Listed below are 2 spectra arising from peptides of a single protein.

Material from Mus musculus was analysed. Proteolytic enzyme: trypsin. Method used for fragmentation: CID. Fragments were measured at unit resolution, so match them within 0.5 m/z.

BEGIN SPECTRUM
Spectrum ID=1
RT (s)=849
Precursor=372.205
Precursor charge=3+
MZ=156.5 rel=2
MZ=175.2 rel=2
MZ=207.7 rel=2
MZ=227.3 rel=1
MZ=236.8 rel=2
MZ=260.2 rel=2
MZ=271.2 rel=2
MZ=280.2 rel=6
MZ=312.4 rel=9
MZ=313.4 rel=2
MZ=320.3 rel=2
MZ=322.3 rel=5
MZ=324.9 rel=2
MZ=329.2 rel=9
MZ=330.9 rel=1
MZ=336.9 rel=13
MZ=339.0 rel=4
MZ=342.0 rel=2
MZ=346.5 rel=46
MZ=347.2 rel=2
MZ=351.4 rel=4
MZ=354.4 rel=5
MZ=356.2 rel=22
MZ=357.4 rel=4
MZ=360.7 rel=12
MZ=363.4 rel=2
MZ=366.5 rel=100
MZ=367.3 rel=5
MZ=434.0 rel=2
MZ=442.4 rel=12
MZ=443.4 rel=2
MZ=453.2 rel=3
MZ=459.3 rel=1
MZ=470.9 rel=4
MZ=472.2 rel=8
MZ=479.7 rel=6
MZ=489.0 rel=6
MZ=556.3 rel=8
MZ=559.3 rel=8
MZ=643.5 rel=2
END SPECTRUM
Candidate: [+229.1629]-VINSC[+57.0215]HR
Confidence in the match: 0.99
Close rivals: none close
What each peak is: y1 175.2, y4++ 280.2, y2 312.4, b4++ 322.3, b1 329.2, y5++ 336.9, precursor-H2O+++ 366.5, b2 442.4, b2 M+1 443.4, b6++ 470.9, y3 472.2, b3 556.3, y4 559.3, b4 643.5

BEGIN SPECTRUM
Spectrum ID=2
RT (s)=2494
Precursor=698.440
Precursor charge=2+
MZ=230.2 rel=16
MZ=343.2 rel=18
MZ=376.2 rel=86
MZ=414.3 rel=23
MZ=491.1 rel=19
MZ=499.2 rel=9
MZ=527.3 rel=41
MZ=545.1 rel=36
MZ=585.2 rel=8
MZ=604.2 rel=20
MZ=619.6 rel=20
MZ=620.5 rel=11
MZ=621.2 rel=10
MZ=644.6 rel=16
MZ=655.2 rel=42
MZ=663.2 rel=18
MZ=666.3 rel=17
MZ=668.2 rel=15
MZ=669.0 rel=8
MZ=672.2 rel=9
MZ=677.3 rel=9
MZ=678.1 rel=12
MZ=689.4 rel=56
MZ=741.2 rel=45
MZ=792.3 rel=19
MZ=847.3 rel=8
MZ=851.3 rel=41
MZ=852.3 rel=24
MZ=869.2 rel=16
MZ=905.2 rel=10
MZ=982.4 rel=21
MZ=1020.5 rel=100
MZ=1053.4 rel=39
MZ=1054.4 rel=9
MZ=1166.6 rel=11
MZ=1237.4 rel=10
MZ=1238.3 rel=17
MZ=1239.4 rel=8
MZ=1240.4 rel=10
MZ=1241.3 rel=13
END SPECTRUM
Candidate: [+229.1629]-IAIQHLDK[+229.1629]
Confidence in the match: 0.99
Close rivals: none close
What each peak is: b1 343.2, y1 376.2, b2 414.3, y2 491.1, a3 499.2, b3 527.3, y3 604.2, b4 655.2, precursor-H2O++ 689.4, y4 741.2, b5 792.3, y5 869.2, b6 905.2, y6 982.4, b7 1020.5, y7 1053.4, y7 M+1 1054.4

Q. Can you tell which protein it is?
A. T-complex protein 1 subunit epsilon (Cct5, P80316).

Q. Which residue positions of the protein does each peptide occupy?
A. IAIQHLDK (143-150), VINSCHR (177-183).

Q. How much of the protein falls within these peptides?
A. 3%, that is 15 of 541 residues.